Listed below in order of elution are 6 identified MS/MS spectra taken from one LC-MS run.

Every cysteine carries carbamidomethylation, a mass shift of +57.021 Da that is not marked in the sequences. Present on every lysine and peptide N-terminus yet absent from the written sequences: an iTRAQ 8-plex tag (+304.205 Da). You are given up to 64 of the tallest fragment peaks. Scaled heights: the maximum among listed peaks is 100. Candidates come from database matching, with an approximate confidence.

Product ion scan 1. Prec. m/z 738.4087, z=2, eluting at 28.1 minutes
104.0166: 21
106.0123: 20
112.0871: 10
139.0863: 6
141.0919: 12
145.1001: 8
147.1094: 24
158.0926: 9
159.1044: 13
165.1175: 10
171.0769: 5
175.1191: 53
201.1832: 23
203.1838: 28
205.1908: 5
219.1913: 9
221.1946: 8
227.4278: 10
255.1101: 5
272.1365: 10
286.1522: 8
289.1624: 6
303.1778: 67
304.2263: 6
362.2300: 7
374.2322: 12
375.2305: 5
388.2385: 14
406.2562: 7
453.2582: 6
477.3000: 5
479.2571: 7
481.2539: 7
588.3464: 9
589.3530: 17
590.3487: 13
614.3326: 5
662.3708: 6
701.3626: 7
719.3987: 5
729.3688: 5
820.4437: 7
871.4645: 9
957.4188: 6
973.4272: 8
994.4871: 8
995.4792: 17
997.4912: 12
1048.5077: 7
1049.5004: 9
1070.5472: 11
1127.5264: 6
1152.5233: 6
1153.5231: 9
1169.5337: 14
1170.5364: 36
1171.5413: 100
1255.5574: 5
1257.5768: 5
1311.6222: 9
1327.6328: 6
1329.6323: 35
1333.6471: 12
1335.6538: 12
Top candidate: TAQGLSPVDQR [99%]
Fragment assignments:
y2	303.1778
y1	175.1191
y10	1070.5472
imm R-NH3	112.0871
y8	871.4645
y1-NH3	158.0926
y2-NH3	286.1522
y6	701.3626
b1	406.2562
b4	662.3708
y5	614.3326
b2	477.3000

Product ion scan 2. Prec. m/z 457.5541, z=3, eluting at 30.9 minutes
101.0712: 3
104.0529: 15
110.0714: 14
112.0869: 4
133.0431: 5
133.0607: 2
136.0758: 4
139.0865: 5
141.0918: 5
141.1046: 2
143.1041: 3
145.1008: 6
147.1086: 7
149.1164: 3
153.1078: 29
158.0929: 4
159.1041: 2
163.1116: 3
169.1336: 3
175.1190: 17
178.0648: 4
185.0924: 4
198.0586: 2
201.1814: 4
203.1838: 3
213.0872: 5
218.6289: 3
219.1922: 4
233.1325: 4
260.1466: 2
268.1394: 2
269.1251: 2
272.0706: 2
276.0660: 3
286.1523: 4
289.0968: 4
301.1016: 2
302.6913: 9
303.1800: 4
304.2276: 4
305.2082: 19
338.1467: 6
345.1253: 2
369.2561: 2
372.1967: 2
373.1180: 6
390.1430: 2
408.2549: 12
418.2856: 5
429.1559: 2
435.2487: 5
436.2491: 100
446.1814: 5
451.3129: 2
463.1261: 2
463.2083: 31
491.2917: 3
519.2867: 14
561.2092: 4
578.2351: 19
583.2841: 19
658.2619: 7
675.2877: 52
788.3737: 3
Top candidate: MM[Oxidation]IPDCQR [98%]
Fragment assignments:
b1	436.2491
y5	675.2877
y3	463.2083
b2	583.2841
y4	578.2351
y1	175.1190
imm M	104.0529
b2-CH4SO	519.2867
a1	408.2549
y5-NH3	658.2619
y5++	338.1467
PDC internal	373.1180
PD internal	213.0872
imm C(cam)	133.0431
y3-NH3	446.1814
y4-NH3	561.2092
y2-NH3	286.1523
CQ internal	289.0968
imm R-NH3	112.0869
PD-CO internal	185.0924
y2	303.1800
y1-NH3	158.0929
imm Q	101.0712
DC internal	276.0660
y6	788.3737

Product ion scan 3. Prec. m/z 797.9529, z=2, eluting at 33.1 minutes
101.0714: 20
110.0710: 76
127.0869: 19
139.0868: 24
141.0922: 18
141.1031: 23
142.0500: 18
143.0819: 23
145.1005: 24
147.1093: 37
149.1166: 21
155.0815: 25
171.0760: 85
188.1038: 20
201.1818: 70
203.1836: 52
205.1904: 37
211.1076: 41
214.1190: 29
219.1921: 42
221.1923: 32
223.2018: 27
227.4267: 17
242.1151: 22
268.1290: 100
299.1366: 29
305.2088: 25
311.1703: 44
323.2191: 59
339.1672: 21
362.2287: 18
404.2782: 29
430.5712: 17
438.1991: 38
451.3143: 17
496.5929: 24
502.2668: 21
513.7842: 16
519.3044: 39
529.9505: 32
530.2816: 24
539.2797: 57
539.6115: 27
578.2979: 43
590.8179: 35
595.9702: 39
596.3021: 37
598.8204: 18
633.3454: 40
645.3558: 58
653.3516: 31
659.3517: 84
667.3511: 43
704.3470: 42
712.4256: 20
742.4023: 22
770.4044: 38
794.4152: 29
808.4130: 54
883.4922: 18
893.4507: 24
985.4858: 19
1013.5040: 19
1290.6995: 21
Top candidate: VDNHLFNK [90%]
Fragment assignments:
imm H	110.0710
b3	633.3454
b2	519.3044
b4	770.4044
b1	404.2782
cleaved tag	305.2088
y3	712.4256
b5	883.4922
y1	451.3143

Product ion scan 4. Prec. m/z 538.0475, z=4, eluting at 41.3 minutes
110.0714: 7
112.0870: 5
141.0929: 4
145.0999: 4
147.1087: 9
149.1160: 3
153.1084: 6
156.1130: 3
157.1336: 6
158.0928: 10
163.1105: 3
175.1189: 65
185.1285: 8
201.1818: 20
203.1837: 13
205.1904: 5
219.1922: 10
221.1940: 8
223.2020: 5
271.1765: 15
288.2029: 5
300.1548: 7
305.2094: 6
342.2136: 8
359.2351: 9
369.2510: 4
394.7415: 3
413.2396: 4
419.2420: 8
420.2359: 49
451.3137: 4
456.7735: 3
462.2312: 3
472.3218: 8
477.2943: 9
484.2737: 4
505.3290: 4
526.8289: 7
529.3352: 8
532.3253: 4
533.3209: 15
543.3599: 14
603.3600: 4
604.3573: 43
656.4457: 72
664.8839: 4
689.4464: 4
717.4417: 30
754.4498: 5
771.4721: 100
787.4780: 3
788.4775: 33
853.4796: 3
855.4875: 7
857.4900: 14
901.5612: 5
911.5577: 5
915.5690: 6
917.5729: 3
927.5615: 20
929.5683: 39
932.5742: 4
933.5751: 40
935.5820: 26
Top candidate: TDKVFEVM[Oxidation]LATDR [90%]
Fragment assignments:
y1	175.1189
b3-H2O	935.5820
y1-NH3	158.0928
b3++	477.2943
b4++	526.8289
cleaved tag	305.2094
imm R-NH3	112.0870
b6++	664.8839
y4	462.2312
Another precursor seems to contribute: DLALAIR (2+, m/z 538.34): y2 288.2029, y4 472.3218, b2 533.3209, y5 543.3599, b3 604.3573, y6 656.4457, b4 717.4417, b5 788.4775, b6 901.5612

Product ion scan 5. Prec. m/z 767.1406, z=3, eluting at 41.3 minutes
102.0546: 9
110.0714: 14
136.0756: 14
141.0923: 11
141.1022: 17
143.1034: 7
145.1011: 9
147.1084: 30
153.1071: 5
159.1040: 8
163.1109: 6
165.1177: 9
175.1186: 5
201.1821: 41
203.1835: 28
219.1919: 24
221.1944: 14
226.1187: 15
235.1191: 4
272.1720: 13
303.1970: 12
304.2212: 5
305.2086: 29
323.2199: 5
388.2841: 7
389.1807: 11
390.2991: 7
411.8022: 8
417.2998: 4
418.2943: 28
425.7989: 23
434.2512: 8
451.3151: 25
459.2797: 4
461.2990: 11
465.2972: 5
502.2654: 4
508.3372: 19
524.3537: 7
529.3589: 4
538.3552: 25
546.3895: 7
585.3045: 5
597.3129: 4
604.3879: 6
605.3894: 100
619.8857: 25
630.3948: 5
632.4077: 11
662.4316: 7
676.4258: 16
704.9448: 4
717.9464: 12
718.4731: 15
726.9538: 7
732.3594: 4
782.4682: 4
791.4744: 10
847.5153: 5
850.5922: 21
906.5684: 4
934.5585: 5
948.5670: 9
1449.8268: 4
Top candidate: LKPQYLTEIPGK [99%]
Fragment assignments:
y3	605.3894
cleaved tag	305.2086
b1	418.2943
b5++	619.8857
y1	451.3151
b4++	538.3552
b2++	425.7989
b2	850.5922
y2	508.3372
b6++	676.4258
y4	718.4731
PQ internal	226.1187
imm Y	136.0756
b7-H2O++	717.9464
y3++	303.1970
PQY internal	389.1807
b8++	791.4744
imm E	102.0546
y6	948.5670
a1	390.2991
b7++	726.9538
y5	847.5153
y10	1449.8268
PQYL internal	502.2654
b8-H2O++	782.4682

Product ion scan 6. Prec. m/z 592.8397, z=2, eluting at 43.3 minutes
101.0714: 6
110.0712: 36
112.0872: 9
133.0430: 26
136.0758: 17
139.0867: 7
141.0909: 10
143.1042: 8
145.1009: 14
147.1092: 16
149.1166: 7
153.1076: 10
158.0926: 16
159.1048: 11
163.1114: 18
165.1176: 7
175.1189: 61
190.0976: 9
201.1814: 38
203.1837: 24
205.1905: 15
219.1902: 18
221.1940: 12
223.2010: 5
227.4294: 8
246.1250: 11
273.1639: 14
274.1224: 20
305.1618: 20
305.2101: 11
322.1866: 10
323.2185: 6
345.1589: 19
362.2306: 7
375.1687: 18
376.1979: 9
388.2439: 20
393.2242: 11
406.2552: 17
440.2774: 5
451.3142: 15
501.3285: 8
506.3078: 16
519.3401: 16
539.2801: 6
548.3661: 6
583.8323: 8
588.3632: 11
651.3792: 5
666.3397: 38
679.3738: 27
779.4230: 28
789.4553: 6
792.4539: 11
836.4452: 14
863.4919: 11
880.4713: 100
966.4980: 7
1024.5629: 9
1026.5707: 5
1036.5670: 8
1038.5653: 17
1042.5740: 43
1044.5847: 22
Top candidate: TICLAFR [99%]
Fragment assignments:
y1	175.1189
y5	666.3397
y6	779.4230
b3	679.3738
imm C(cam)	133.0430
y2-NH3	305.1618
CLA internal	345.1589
b1	406.2552
b2	519.3401
y4	506.3078
y1-NH3	158.0926
y3	393.2242
b5	863.4919
cleaved tag	305.2101
b4	792.4539
y2	322.1866
y3-NH3	376.1979
imm R-NH3	112.0872
precursor-H2O++	583.8323
b2-H2O	501.3285
a3	651.3792

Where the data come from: Source organism: Capra hircus. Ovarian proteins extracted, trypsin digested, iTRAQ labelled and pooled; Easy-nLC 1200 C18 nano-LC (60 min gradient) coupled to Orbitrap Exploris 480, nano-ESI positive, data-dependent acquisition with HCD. The enzyme used for digestion was trypsin.